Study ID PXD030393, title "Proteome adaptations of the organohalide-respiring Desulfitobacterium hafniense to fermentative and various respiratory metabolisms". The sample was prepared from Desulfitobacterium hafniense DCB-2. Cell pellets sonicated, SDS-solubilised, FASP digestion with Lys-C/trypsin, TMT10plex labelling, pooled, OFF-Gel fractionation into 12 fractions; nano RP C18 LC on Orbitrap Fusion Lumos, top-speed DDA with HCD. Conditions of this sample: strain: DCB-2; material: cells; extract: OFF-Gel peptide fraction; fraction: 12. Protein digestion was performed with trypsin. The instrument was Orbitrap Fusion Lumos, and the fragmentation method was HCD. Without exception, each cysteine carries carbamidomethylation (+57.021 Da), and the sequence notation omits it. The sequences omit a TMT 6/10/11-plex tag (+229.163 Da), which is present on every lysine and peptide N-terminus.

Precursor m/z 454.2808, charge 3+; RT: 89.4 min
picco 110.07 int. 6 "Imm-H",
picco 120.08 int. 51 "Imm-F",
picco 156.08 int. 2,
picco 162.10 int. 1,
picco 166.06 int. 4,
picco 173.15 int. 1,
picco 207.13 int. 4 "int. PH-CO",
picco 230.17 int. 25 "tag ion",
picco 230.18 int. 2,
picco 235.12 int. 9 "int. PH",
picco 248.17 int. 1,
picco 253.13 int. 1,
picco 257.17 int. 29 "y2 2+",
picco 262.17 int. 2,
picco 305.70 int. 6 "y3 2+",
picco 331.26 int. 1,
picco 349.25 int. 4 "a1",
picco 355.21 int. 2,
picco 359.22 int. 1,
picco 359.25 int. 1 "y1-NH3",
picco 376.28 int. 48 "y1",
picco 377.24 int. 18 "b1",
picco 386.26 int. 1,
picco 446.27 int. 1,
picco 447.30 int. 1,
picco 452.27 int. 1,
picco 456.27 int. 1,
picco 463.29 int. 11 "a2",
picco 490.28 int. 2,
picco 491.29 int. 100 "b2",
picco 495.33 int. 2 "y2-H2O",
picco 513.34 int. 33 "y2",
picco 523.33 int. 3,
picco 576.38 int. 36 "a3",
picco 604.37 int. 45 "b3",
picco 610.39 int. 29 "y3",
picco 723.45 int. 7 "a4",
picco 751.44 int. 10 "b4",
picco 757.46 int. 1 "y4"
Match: FNLFPHK
P(correct): 99%
Theoretical neutral mass: 1359.8069 Da; Precursor error: +10.0 ppm; Matched intensity: 94%; Bonds covered: 6 of 6; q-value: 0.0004; Protein match: ABC transporter related (Dhaf_4750, B8FYZ3); Taxon: Desulfitobacterium hafniense; Stretches of unproven order: none